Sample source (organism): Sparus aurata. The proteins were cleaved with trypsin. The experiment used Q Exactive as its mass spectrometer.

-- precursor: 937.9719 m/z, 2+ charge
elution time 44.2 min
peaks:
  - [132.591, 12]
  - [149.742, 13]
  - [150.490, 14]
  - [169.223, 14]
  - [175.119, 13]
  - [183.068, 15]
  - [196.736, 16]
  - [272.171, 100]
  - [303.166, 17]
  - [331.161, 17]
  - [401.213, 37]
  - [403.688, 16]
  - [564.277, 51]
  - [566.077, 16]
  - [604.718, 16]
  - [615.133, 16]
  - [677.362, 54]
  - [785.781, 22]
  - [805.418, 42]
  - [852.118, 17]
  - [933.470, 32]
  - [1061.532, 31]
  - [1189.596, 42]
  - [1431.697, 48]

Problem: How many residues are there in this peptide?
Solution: Peptide length = 16 residues.

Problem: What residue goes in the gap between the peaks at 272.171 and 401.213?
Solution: The step is 129.042; glutamate (E) has residue mass 129.043 and matches it.

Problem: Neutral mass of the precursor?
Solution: 1873.929 Da, i.e. (m/z − 1.00728) × 2.

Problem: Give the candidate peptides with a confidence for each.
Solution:
1) ISSGVNQQQQQLYEPR [very high, 99%]

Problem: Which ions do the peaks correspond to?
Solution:
m/z 175.119: y1
m/z 272.171: y2
m/z 401.213: y3
m/z 564.277: y4
m/z 677.362: y5
m/z 805.418: y6
m/z 933.470: y7
m/z 1061.532: y8
m/z 1189.596: y9
m/z 1431.697: y11
m/z 331.161: internal-SSGV